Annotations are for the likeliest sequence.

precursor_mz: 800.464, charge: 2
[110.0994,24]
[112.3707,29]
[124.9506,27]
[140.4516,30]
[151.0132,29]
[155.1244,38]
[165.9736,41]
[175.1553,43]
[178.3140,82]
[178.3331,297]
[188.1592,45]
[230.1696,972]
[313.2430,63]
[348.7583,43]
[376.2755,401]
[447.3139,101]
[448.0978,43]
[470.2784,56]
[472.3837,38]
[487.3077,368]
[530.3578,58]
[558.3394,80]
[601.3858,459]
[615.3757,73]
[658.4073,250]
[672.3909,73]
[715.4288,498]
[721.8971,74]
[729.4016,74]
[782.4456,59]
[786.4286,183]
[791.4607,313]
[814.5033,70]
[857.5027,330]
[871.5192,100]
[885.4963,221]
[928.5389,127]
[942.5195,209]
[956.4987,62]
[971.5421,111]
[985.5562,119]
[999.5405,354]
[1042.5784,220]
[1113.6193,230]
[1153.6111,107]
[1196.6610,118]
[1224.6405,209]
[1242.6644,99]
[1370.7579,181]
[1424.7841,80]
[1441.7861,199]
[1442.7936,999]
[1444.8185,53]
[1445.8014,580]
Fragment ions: y1 (376.28); y2 (447.31); y4 (601.39); y5 (658.41); y6 (715.43); y7 (814.50); y8 (871.52); y9 (928.54); y10 (985.56); y11 (1042.58); y12 (1113.62); y13 (1242.66); b2 (487.31); b3 (558.34); b5 (672.39); b6 (729.40); b7 (786.43); b8 (885.50); b9 (942.52); b10 (999.54); b12 (1153.61); b13 (1224.64); b2-NH3 (470.28); a8 (857.50); a10 (971.54); a13 (1196.66); precursor-H2O^2+ (791.46); cleaved tag (230.17)
Candidate peptides:
- K(+229.16)EAGGGGVGGPGAK(+229.16): almost certain
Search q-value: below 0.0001
Protein match: SERPINE1 mRNA-binding protein 1 (SERBP1, Q8NC51)
Residues: 39-52
Protein's organism: Homo sapiens
Observed mass: 1598.913 Da

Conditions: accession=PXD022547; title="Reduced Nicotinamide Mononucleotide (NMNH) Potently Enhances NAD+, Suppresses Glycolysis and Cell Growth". Biological source: Homo sapiens. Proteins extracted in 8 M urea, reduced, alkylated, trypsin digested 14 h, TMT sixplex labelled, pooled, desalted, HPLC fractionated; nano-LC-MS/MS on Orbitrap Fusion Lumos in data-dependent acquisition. Protease used: trypsin. The mass spectrometer used was Orbitrap Fusion Lumos, with HCD as the fragmentation method.